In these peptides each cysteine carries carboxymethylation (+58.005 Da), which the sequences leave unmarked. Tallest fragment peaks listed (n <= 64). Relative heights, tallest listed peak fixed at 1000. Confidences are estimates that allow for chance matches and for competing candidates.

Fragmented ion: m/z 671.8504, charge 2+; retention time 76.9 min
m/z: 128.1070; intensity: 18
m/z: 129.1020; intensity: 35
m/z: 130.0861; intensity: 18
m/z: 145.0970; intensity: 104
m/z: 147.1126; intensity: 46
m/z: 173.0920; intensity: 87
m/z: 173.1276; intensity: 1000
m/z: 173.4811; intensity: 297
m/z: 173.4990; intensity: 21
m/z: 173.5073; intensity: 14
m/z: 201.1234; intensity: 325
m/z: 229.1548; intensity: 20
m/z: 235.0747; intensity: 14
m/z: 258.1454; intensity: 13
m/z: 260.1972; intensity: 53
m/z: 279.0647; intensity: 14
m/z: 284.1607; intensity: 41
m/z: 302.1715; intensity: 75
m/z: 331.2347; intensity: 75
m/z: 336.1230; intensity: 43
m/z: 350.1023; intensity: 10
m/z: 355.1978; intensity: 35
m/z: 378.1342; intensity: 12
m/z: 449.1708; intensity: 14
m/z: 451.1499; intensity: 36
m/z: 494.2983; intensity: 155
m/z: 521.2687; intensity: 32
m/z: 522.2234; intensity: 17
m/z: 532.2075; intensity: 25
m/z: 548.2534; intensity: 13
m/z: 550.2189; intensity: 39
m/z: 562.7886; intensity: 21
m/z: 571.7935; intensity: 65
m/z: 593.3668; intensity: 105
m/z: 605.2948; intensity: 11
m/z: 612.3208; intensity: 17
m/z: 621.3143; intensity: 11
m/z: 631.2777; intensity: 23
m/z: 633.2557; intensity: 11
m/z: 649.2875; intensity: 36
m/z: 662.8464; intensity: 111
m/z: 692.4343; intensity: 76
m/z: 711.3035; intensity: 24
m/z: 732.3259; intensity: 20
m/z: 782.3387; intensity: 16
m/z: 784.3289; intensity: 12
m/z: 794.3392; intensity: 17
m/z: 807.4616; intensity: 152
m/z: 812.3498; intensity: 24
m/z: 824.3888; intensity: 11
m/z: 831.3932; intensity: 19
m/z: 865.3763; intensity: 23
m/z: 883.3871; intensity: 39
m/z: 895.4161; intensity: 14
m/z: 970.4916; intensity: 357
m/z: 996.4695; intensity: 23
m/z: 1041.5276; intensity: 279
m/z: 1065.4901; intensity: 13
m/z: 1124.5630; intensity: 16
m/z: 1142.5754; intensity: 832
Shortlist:
#1 TVTAM(diox)DVVYALK, probability 90%
Modified residues: dioxidation on M5
Chemical formula: C59H99N13O20S
Mass error: +0.9 ppm
Backbone bonds with an ion: 10 of 11
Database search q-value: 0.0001
Neutral mass: 1341.686 Da
Ion assignments:
129.1020  y1-H2O
130.0861  y1-NH3
145.0970  int TA-CO
147.1126  y1
173.0920  int TA
173.1276  a2
201.1234  b2
235.0747  int AM(diox)
260.1972  y2
279.0647  int M(diox)D
284.1607  b3-H2O
302.1715  b3
331.2347  y3
336.1230  int TAM(diox)
350.1023  int AM(diox)D
355.1978  b4-H2O
378.1342  int M(diox)DV
449.1708  int AM(diox)DV
451.1499  int TAM(diox)D
494.2983  y4
521.2687  y9^2
562.7886  y10-H2O^2
571.7935  y10^2
593.3668  y5
612.3208  y11-H2O^2
633.2557  b6-H2O
662.8464  parent-H2O^2
692.4343  y6
732.3259  b7-H2O
807.4616  y7
831.3932  b8-H2O
970.4916  y8
1041.5276  y9
1065.4901  b10-H2O
1124.5630  y10-H2O
1142.5754  y10

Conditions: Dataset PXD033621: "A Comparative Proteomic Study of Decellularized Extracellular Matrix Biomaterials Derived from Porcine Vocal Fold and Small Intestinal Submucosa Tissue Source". The sample originates from Sus scrofa. The sample: material: small intestinal submucosa; treatment: decellularized (commercial). Enzymatic digestion was performed using trypsin. Run on Orbitrap Fusion.